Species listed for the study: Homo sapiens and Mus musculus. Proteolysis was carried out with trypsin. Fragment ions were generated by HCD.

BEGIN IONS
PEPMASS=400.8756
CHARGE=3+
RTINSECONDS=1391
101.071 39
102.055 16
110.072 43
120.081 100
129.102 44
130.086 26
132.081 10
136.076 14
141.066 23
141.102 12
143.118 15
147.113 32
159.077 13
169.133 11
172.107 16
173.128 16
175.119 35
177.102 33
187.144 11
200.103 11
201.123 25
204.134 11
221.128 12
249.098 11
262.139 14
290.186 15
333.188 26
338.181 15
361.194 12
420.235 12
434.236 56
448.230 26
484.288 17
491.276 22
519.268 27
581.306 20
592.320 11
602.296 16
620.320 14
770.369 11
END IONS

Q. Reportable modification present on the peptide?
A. Modifications to report: none.

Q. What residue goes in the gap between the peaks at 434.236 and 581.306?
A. Here the gap is 147.070, a match for phenylalanine (F) with its residue mass of 147.068.

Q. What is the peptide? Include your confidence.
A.
* RYGAATFTSAR, firm, 99%

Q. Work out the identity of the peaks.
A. 120.081 Imm-F, 434.236 y4+, 175.119 y1+, 519.268 b5+, 448.230 b4+, 333.188 y3+, 491.276 a5+, 581.306 y5+, 620.320 b6+, 136.076 Imm-Y, 420.235 a4+, 200.103 internal-GAA, 592.320 a6+

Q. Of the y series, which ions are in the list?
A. y1, y3, y4 and y5.

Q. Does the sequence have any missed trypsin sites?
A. Yes, 1; the enzyme did not cut after R1.

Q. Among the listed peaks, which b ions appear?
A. b4, b5 and b6.